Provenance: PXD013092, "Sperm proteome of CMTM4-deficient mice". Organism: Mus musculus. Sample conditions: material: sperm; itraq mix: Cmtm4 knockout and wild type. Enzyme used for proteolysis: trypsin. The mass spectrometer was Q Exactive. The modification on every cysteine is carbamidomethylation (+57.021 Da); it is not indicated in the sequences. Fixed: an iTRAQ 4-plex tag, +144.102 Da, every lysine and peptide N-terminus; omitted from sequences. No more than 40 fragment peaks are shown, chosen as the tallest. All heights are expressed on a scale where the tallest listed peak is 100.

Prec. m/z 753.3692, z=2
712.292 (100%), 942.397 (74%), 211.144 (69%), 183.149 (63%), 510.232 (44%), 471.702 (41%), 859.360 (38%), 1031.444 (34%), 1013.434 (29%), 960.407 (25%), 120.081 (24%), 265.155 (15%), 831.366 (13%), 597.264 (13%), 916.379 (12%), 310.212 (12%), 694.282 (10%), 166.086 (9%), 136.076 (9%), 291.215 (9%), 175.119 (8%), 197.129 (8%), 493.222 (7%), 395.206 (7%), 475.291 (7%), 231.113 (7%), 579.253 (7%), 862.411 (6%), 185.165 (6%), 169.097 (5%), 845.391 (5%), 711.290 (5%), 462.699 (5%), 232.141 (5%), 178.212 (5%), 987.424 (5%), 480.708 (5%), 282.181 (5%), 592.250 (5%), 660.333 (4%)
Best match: SYDSDFTAPLVF, firm
Mods: only the fixed ones; Molecular formula: C68[13C]3H100N13[15N]O22; Error: +2.0 ppm; Matched intensity: 81%; Bond coverage: 10 of 11; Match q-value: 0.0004; Precursor neutral mass: 1504.724 Da; Termini: one end was not made by the enzyme; Order not fixed by the main ion series: P9-L10
Peak assignments:
mz,ion
166.086,y1
265.155,y2
475.291,y4
232.141,b1
395.206,b2
510.232,b3
597.264,b4
712.292,b5
859.360,b6
960.407,b7
1031.444,b8
579.253,b4-18
694.282,b5-18
942.397,b7-18
1013.434,b8-18
831.366,a6
169.097,AP internal
183.149,PL-28 internal
211.144,PL internal
282.181,APL internal
310.212,PLV internal
120.081,imm(F)
136.076,imm(Y)